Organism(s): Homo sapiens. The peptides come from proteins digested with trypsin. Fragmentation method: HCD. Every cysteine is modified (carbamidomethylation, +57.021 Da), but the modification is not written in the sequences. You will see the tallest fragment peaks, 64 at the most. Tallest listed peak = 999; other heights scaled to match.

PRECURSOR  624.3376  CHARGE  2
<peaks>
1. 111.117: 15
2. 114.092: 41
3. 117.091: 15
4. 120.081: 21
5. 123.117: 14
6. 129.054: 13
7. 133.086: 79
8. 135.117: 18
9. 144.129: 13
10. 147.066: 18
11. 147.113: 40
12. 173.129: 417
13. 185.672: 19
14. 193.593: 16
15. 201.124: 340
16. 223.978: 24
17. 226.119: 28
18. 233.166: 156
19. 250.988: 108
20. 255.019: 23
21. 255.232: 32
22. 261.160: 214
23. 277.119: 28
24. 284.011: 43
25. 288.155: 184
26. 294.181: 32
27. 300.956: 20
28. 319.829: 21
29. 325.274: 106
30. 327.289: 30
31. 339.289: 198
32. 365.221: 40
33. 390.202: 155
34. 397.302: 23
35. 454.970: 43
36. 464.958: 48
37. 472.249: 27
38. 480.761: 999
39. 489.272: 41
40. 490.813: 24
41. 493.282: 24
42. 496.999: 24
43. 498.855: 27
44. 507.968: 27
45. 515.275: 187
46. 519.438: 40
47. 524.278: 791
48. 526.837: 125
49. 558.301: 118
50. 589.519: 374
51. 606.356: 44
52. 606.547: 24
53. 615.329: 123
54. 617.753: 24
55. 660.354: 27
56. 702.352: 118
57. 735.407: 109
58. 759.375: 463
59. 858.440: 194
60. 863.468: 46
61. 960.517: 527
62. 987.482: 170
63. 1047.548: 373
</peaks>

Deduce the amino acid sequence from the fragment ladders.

From precursor m/z 624.3376 and charge 2+, the neutral mass comes to 1246.661 Da.

In the y series, reading runs from the C-terminus and begins at water plus a proton (19.018):
y1 147.113: +128.095 = K
y2 294.181: +147.068 = F
y3 365.221: +71.040 = A
y4 493.282: +128.061 = Q
y5 606.356: +113.074 = L/I
y6 735.407: +129.051 = E
y7 863.468: +128.061 = Q
y8 960.517: +97.049 = P
y9 1047.548: +87.031 = S
From the final y ion to the full peptide (MH+): 200.12 = possibly L/I + S, or T + V (order not shown)

b ions, from the N-terminus, starting at a proton (1.007):
b2 201.124: +200.117 = possibly L/I + S, or T + V (order not shown)
b3 288.155: +87.031 = S

Sequence with mass gaps: {200.117}SPQELQAFK. Any L could be I.

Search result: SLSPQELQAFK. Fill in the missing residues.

Gap 200.117 -> SL (200.116)
Total: 1246.656 Da calculated, 1246.661 Da from the precursor.

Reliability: 0.99
Marked peaks: 120.081 (imm(F)) | 147.113 (y(1)) | 173.129 (a(2)) | 201.124 (b(2)) | 226.119 (internal PQ) | 288.155 (b(3)) | 294.181 (y(2)) | 365.221 (y(3)) | 472.249 (y(8)-17(2+)) | 480.761 (y(8)(2+)) | 493.282 (y(4)) | 515.275 (y(9)-18(2+)) | 524.278 (y(9)(2+)) | 606.356 (y(5)) | 615.329 (precursor-18(2+)) | 735.407 (y(6)) | 863.468 (y(7)) | 960.517 (y(8)) | 1047.548 (y(9))